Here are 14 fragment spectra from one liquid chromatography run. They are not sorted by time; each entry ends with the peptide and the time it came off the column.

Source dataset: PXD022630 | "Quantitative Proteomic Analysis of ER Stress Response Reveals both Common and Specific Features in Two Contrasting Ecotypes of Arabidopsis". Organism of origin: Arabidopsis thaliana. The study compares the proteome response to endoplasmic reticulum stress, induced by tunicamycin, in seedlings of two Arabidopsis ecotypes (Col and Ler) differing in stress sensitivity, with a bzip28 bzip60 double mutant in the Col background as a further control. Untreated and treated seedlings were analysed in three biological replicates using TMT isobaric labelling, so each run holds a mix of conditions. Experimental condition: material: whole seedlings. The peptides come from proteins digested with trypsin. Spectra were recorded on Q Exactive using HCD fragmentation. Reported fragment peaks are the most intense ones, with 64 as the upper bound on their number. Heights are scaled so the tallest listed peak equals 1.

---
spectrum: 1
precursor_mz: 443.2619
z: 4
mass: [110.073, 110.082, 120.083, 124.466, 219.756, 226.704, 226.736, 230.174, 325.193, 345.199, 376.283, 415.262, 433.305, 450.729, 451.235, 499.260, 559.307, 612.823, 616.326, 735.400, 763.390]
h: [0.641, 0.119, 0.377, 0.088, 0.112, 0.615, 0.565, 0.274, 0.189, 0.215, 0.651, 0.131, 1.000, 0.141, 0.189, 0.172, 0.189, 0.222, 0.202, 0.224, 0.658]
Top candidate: (+229.16)-DVDGFHPLNIGK(+229.16)
How sure: 0.99
What each peak is:
376.283	y1+ +K(+229.16)
433.305	y2+ +G
345.199	b1+ +(+229.16)-D
559.307	b3+ +VD
616.326	b4+ +G
763.390	b5+ +F
450.729	b6++ +H
499.260	b7++ +P
612.823	b9++ +LN
735.400	a5+
325.193	int(PLN)
110.073	immonium H
120.083	immonium F
230.174	cleaved tag
Recorded at 27.6 min

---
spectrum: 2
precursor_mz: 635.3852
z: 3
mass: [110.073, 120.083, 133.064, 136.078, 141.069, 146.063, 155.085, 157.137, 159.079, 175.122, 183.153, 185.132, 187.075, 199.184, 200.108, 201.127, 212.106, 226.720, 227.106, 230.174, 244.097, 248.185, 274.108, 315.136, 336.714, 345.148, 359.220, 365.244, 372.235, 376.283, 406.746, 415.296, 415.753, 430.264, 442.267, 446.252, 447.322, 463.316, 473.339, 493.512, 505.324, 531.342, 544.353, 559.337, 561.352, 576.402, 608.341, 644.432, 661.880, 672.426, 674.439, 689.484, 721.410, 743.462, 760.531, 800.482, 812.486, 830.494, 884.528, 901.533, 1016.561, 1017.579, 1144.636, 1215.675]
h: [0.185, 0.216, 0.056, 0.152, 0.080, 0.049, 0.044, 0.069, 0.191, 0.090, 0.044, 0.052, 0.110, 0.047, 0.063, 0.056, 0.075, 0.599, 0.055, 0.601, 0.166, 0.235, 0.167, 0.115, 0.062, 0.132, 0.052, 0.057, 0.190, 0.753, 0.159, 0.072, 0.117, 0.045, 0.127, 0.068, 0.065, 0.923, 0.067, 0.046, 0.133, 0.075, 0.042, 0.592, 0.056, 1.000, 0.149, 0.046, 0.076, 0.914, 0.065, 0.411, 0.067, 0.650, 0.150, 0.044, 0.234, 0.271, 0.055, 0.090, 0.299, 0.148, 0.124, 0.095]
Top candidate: (+229.16)-ESLIASADQAILSK(+229.16)
How sure: 0.99
What each peak is:
376.283	y1+ +K(+229.16)
463.316	y2+ +S
576.402	y3+ +L
689.484	y4+ +I
760.531	y5+ +A
359.220	b1+ +(+229.16)-E
446.252	b2+ +S
559.337	b3+ +L
672.426	b4+ +I
743.462	b5+ +A
830.494	b6+ +S
901.533	b7+ +A
1016.561	b8+ +D
1144.636	b9+ +Q
1215.675	b10+ +A
812.486	b6-H2O+
531.342	a3+
644.432	a4+
141.069	int(AS-H2O)
157.137	int(IA-CO)
159.079	int(AS)
185.132	int(IA)
187.075	int(AD)
200.108	int(QA)
201.127	int(SL)
244.097	int(DQ)
274.108	int(SAD)
315.136	int(ADQ)
345.148	int(ASAD)
230.174	cleaved tag
1017.579	b8+ isotope
Recorded at 37.9 min

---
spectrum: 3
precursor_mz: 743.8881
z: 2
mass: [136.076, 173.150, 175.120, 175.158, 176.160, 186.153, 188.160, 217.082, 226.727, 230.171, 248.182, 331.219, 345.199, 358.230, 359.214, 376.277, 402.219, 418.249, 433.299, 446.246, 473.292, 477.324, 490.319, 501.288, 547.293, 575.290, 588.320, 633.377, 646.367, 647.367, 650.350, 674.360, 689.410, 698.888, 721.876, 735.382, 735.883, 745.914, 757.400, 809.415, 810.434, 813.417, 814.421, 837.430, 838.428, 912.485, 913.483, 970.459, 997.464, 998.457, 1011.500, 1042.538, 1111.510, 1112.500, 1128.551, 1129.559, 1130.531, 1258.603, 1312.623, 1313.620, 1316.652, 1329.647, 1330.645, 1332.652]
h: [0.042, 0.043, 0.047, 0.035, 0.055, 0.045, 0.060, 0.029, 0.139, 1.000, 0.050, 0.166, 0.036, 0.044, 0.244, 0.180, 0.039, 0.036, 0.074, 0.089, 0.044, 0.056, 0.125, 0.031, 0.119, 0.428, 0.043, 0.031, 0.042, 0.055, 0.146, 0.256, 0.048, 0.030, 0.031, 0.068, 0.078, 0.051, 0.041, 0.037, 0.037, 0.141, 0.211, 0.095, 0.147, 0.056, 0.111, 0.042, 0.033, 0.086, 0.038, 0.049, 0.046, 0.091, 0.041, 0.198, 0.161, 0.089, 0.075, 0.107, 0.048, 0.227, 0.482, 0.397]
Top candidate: (+229.16)-ESEVYC(+57.02)NK(+229.16)
How sure: 0.99
What each peak is:
376.277	y1+ +K(+229.16)
490.319	y2+ +N
650.350	y3+ +C(+57.02)
813.417	y4+ +Y
912.485	y5+ +V
1128.551	y7+ +SE
359.214	b1+ +(+229.16)-E
446.246	b2+ +S
575.290	b3+ +E
674.360	b4+ +V
837.430	b5+ +Y
997.464	b6+ +C(+57.02)
1111.510	b7+ +N
473.292	y2-NH3+
331.219	a1+
418.249	a2+
547.293	a3+
646.367	a4+
735.382	p-NH3++
136.076	immonium Y
230.171	cleaved tag
735.883	p-NH3++ isotope
Recorded at 9.3 min

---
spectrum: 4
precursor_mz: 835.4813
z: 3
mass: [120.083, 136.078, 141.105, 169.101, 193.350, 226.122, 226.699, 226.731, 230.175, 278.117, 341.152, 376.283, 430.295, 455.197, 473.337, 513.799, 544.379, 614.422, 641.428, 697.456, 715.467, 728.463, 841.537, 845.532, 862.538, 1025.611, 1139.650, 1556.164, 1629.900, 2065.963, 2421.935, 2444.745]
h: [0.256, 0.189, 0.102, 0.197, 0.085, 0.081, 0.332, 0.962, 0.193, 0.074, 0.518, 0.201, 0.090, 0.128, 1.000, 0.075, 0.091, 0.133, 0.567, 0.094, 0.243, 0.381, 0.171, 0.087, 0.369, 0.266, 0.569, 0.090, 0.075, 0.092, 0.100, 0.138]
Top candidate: (+229.16)-LSIATFYNPAGDAIISPAPK(+229.16)
How sure: 0.99
What each peak is:
376.283	y1+ +K(+229.16)
473.337	y2+ +P
544.379	y3+ +A
641.428	y4+ +P
728.463	y5+ +S
430.295	b2+ +(+229.16)-LS
614.422	b4+ +IA
715.467	b5+ +T
862.538	b6+ +F
1025.611	b7+ +Y
1139.650	b8+ +N
697.456	b5-H2O+
141.105	int(PA-CO)
169.101	int(PA)
226.122	int(PAG)
278.117	int(YN)
341.152	int(PAGD)
120.083	immonium F
136.078	immonium Y
230.175	cleaved tag
Recorded at 46.8 min

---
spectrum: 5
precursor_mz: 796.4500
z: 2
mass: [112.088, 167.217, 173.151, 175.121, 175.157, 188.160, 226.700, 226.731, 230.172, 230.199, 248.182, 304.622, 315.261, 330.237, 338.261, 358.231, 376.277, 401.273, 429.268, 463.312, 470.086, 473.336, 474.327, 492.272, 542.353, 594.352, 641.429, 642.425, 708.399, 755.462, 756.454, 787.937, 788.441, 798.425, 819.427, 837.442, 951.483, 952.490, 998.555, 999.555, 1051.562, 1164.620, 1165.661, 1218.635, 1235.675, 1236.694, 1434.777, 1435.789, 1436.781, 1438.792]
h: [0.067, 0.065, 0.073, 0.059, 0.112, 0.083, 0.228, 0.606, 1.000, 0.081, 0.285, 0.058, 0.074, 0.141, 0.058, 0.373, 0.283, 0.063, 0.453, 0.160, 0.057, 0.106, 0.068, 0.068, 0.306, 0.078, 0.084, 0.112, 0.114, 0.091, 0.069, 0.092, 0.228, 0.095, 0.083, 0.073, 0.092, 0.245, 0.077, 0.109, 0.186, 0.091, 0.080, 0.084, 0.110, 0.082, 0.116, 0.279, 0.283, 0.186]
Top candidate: (+229.16)-QAIVNENMSK(+229.16)
How sure: 0.90
What each peak is:
376.277	y1+ +K(+229.16)
463.312	y2+ +S
594.352	y3+ +M
708.399	y4+ +N
837.442	y5+ +E
951.483	y6+ +N
358.231	b1+ +(+229.16)-Q
429.268	b2+ +A
542.353	b3+ +I
641.429	b4+ +V
755.462	b5+ +N
998.555	b7+ +EN
819.427	y5-H2O+
330.237	a1+
401.273	a2+
787.937	p-NH3++
230.172	cleaved tag
756.454	b5+ isotope
Recorded at 14.7 min

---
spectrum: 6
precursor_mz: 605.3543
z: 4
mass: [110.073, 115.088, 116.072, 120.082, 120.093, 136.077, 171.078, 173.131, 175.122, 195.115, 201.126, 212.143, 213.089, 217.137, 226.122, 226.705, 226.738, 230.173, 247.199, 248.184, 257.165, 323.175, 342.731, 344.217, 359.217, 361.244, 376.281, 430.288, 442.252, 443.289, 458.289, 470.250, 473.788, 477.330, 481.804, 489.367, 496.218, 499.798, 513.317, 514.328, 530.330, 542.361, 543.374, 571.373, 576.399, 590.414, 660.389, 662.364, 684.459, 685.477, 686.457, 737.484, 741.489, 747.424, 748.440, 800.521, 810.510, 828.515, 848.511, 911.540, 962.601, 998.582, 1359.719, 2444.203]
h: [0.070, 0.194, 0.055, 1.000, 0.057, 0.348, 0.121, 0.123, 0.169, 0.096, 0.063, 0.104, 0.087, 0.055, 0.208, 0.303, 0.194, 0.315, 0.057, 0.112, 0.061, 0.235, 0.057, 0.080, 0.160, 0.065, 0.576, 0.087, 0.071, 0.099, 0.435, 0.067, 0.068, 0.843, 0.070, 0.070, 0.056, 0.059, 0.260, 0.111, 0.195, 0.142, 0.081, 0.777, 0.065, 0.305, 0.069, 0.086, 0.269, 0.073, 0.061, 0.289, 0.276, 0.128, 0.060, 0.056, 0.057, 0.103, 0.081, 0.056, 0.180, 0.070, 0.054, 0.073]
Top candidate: (+229.16)-EVILGSTSLDDPPQFITK(+229.16)
How sure: 0.99
What each peak is:
376.281	y1+ +K(+229.16)
477.330	y2+ +T
590.414	y3+ +I
737.484	y4+ +F
962.601	y6+ +PQ
481.804	y6++
530.330	y7++ +P
359.217	b1+ +(+229.16)-E
458.289	b2+ +V
571.373	b3+ +I
684.459	b4+ +L
741.489	b5+ +G
828.515	b6+ +S
848.511	y5-NH3+
810.510	b6-H2O+
998.582	b8-H2O+
430.288	a2+
543.374	a3+
800.521	a6+
173.131	int(SL-CO)
195.115	int(PP)
201.126	int(SL)
213.089	int(DP)
226.122	int(PQ)
323.175	int(PPQ)
470.250	int(PPQF)
120.082	immonium F
230.173	cleaved tag
Recorded at 41.1 min

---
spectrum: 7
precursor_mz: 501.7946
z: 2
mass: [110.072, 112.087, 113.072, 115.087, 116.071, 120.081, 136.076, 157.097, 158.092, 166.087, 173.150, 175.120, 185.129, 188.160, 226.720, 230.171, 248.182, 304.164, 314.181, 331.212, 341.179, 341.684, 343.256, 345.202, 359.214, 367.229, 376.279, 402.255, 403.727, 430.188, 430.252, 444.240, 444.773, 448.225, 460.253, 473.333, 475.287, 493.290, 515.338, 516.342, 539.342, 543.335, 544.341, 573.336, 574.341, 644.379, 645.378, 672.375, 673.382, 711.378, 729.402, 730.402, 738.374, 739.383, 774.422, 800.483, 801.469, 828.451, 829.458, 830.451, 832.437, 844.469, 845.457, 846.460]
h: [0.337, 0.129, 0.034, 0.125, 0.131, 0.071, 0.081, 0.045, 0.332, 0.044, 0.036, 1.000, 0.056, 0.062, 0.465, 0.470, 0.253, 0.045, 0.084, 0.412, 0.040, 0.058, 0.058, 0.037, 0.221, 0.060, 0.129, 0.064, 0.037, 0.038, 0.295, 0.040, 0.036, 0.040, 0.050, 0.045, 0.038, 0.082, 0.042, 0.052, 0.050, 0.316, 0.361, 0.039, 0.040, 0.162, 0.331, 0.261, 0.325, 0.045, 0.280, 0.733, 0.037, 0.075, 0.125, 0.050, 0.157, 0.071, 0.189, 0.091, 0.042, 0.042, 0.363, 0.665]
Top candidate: (+229.16)-EALEGVR
How sure: 0.90
What each peak is:
175.120	y1+ +R
331.212	y3+ +GV
460.253	y4+ +E
573.336	y5+ +L
644.379	y6+ +A
359.214	b1+ +(+229.16)-E
430.252	b2+ +A
543.335	b3+ +L
672.375	b4+ +E
729.402	b5+ +G
158.092	y1-NH3+
314.181	y3-NH3+
402.255	a2+
515.338	a3+
112.087	immonium R-NH3
230.171	cleaved tag
Recorded at 9.5 min

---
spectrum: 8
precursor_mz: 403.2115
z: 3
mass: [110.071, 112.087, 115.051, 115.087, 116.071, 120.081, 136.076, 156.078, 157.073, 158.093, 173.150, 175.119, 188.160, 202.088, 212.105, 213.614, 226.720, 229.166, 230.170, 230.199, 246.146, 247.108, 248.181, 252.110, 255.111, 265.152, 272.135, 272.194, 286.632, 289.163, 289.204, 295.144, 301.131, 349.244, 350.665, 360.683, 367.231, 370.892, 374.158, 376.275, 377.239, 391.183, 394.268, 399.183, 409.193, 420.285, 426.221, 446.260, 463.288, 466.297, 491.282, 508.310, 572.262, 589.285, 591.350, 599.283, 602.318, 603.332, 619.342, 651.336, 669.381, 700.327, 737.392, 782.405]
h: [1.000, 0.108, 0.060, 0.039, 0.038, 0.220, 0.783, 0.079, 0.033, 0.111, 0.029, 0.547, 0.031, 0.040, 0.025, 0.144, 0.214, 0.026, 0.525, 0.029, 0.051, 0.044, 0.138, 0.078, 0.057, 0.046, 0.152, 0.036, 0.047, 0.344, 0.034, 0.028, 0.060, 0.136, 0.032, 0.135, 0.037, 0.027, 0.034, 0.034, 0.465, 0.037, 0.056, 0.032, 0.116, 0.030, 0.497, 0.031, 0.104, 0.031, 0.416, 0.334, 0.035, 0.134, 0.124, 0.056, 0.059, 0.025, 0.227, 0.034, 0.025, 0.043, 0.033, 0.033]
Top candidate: (+229.16)-FNQYHNR
How sure: 0.90
What each peak is:
175.119	y1+ +R
289.163	y2+ +N
426.221	y3+ +H
213.614	y3++
589.285	y4+ +Y
295.144	y4++
377.239	b1+ +(+229.16)-F
491.282	b2+ +N
619.342	b3+ +Q
782.405	b4+ +Y
158.093	y1-NH3+
272.135	y2-NH3+
409.193	y3-NH3+
572.262	y4-NH3+
286.632	y4-NH3++
350.665	y5-NH3++
602.318	b3-NH3+
349.244	a1+
463.288	a2+
591.350	a3+
252.110	int(HN)
301.131	int(YH)
110.071	immonium H
112.087	immonium R-NH3
120.081	immonium F
136.076	immonium Y
230.170	cleaved tag
Recorded at 6.5 min

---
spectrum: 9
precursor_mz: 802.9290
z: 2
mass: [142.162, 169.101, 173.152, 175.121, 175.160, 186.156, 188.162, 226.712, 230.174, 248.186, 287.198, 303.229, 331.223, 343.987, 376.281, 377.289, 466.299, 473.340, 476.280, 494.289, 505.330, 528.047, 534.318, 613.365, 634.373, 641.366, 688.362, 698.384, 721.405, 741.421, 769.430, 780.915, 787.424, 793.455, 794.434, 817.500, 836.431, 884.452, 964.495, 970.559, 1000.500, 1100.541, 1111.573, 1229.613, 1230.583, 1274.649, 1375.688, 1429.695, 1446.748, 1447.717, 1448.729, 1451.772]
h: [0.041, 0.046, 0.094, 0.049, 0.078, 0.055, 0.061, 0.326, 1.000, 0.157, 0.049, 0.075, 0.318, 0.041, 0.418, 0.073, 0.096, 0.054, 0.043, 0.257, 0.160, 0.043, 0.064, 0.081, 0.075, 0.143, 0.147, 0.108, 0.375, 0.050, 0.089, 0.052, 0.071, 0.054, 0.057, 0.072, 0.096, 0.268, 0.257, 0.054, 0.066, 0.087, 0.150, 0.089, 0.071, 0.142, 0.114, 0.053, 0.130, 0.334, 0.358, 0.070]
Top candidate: (+229.16)-TYFGADSEEK(+229.16)
How sure: 0.99
What each peak is:
376.281	y1+ +K(+229.16)
505.330	y2+ +E
634.373	y3+ +E
721.405	y4+ +S
836.431	y5+ +D
964.495	y7+ +GA
1111.573	y8+ +F
1274.649	y9+ +Y
331.223	b1+ +(+229.16)-T
494.289	b2+ +Y
641.366	b3+ +F
698.384	b4+ +G
769.430	b5+ +A
884.452	b6+ +D
1100.541	b8+ +SE
476.280	b2-H2O+
303.229	a1+
466.299	a2+
613.365	a3+
741.421	a5+
794.434	p-NH3++
230.174	cleaved tag
377.289	y1+ isotope
Recorded at 16.3 min

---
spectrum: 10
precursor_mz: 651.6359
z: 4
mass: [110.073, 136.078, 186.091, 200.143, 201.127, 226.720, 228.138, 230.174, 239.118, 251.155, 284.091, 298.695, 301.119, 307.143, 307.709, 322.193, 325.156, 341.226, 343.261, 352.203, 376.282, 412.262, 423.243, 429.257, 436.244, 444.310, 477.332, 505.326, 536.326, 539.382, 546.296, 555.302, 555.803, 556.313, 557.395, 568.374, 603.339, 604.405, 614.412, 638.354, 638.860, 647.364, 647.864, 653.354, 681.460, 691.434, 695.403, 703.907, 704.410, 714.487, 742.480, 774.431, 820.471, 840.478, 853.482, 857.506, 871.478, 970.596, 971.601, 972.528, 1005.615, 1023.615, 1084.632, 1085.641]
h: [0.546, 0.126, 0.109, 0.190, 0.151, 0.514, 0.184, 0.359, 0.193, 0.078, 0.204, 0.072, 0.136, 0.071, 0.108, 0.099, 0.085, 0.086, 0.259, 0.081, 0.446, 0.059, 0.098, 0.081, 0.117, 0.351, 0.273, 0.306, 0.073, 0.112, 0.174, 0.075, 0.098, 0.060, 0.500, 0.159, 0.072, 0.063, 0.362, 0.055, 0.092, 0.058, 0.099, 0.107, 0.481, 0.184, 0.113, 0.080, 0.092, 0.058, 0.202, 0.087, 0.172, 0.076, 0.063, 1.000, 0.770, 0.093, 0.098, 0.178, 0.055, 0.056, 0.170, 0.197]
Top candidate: (+229.16)-LTLGQDINILALHTPC(+57.02)HTK(+229.16)
How sure: 0.99
What each peak is:
376.282	y1+ +K(+229.16)
477.332	y2+ +T
774.431	y4+ +C(+57.02)H
871.478	y5+ +P
436.244	y5++
972.528	y6+ +T
555.302	y7++ +H
647.364	y9++ +AL
703.907	y10++ +L
343.261	b1+ +(+229.16)-L
444.310	b2+ +T
557.395	b3+ +L
614.412	b4+ +G
742.480	b5+ +Q
857.506	b6+ +D
970.596	b7+ +I
1084.632	b8+ +N
298.695	y3-H2O++
546.296	y7-H2O++
638.354	y9-H2O++
539.382	b3-H2O+
840.478	b6-NH3+
714.487	a5+
186.091	int(GQ)
200.143	int(IN-CO)
228.138	int(IN)
239.118	int(HT)
251.155	int(LH)
301.119	int(GQD)
322.193	int(ALH)
341.226	int(INI)
352.203	int(LHT)
412.262	int(NILA)
423.243	int(ALHT)
110.073	immonium H
230.174	cleaved tag
555.803	y7++ isotope
556.313	y7++ 2nd isotope
704.410	y10++ isotope
971.601	b7+ isotope
1085.641	b8+ isotope
Recorded at 35.3 min

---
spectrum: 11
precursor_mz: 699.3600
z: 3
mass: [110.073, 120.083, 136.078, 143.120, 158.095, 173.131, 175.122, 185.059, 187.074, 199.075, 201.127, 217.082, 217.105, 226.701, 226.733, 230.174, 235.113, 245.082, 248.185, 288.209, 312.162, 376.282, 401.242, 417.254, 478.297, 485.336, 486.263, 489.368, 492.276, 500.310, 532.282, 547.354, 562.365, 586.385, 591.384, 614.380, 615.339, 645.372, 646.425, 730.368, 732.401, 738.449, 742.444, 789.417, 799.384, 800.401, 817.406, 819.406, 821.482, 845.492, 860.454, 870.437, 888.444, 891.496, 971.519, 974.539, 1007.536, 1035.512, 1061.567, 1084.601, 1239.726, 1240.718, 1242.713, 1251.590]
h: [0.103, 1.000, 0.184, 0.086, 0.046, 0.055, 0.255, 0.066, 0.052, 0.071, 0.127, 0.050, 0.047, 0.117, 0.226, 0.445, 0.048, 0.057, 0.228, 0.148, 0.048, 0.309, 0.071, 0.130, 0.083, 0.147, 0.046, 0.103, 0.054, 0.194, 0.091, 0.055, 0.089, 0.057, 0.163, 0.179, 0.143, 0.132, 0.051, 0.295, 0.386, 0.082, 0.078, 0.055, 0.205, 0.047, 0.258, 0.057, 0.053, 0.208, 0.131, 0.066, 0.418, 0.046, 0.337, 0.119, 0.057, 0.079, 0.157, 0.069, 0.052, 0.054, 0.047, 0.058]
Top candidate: (+229.16)-GNVDDSAFSEISIDELR
How sure: 0.99
What each peak is:
175.122	y1+ +R
288.209	y2+ +L
417.254	y3+ +E
532.282	y4+ +D
645.372	y5+ +I
732.401	y6+ +S
845.492	y7+ +I
974.539	y8+ +E
1061.567	y9+ +S
401.242	b2+ +(+229.16)-GN
500.310	b3+ +V
615.339	b4+ +D
730.368	b5+ +D
817.406	b6+ +S
888.444	b7+ +A
1035.512	b8+ +F
1251.590	b10+ +SE
158.095	y1-NH3+
870.437	b7-H2O+
789.417	a6+
860.454	a7+
173.131	int(IS-CO)
199.075	int(SE-H2O)
201.127	int(IS)
217.082	int(SE)
217.105	int(FS-H2O)
235.113	int(FS)
245.082	int(DE)
120.083	immonium F
230.174	cleaved tag
Recorded at 35.0 min

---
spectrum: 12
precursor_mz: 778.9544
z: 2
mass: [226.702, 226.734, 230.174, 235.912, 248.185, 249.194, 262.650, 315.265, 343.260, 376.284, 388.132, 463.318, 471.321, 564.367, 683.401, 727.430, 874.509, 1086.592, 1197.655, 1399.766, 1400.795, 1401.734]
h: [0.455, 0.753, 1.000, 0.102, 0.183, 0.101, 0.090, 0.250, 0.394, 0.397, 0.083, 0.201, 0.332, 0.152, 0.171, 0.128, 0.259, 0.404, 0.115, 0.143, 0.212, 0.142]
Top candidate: (+229.16)-IQPDFYTSK(+229.16)
How sure: 0.99
What each peak is:
376.284	y1+ +K(+229.16)
463.318	y2+ +S
564.367	y3+ +T
727.430	y4+ +Y
874.509	y5+ +F
1086.592	y7+ +PD
343.260	b1+ +(+229.16)-I
471.321	b2+ +Q
683.401	b4+ +PD
315.265	a1+
230.174	cleaved tag
Recorded at 26.1 min

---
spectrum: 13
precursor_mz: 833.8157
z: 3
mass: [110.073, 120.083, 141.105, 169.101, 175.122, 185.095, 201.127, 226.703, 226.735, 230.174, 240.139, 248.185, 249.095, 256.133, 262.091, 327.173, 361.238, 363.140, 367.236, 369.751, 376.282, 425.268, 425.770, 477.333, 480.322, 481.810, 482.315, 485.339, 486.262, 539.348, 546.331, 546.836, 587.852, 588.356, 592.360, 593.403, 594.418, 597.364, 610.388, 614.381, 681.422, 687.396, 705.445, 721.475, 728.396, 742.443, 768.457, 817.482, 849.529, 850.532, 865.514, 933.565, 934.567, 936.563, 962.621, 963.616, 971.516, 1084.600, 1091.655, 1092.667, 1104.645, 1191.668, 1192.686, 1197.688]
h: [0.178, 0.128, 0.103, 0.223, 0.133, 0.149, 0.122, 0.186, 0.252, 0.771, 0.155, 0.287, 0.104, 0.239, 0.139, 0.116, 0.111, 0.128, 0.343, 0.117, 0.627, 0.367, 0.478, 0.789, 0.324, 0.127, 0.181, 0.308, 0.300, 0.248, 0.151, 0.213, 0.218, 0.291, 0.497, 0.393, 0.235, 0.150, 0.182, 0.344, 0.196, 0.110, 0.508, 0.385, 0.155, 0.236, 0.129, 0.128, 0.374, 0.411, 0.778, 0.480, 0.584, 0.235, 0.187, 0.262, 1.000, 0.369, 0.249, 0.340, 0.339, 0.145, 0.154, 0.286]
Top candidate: (+229.16)-HILQQLETM(+15.99)NIVELDTK(+229.16)
How sure: 0.99
What each peak is:
376.282	y1+ +K(+229.16)
477.333	y2+ +T
592.360	y3+ +D
705.445	y4+ +L
933.565	y6+ +VE
367.236	b1+ +(+229.16)-H
480.322	b2+ +I
593.403	b3+ +L
721.475	b4+ +Q
361.238	b4++
849.529	b5+ +Q
425.268	b5++
962.621	b6+ +L
481.810	b6++
1091.655	b7+ +E
546.331	b7++
587.852	b8-H2O++
363.140	int(TM(+15.99)N)
110.073	immonium H
230.174	cleaved tag
588.356	b8-H2O++ isotope
Recorded at 34.9 min

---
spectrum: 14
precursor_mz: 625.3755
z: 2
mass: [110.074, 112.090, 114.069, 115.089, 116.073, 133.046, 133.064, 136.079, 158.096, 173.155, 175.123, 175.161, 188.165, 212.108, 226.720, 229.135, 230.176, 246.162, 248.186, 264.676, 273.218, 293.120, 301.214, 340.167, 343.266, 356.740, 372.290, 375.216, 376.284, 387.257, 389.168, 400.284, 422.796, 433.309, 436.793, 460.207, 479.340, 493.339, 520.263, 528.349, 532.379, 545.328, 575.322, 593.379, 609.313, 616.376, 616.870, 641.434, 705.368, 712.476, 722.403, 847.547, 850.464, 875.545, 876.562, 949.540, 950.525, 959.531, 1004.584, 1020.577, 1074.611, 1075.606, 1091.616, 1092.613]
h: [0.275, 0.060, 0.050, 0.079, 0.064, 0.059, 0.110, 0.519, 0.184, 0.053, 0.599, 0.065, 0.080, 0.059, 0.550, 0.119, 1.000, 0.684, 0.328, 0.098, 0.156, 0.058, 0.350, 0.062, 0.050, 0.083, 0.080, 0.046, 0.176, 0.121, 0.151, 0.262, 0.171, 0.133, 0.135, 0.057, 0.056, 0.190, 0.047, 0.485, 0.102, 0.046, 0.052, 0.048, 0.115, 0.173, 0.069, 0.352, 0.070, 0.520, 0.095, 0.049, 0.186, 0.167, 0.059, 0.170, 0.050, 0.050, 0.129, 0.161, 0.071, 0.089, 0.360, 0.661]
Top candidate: (+229.16)-AVQIAYEAR
How sure: 0.90
What each peak is:
175.123	y1+ +R
246.162	y2+ +A
609.313	y5+ +AYE
722.403	y6+ +I
850.464	y7+ +Q
949.540	y8+ +V
301.214	b1+ +(+229.16)-A
400.284	b2+ +V
528.349	b3+ +Q
641.434	b4+ +I
712.476	b5+ +A
875.545	b6+ +Y
1004.584	b7+ +E
158.096	y1-NH3+
229.135	y2-NH3+
520.263	y4-H2O+
705.368	y6-NH3+
273.218	a1+
372.290	a2+
847.547	a6+
616.376	p-H2O++
616.870	p-NH3++
293.120	int(YE)
112.090	immonium R-NH3
136.079	immonium Y
230.176	cleaved tag
876.562	b6+ isotope
Recorded at 15.4 min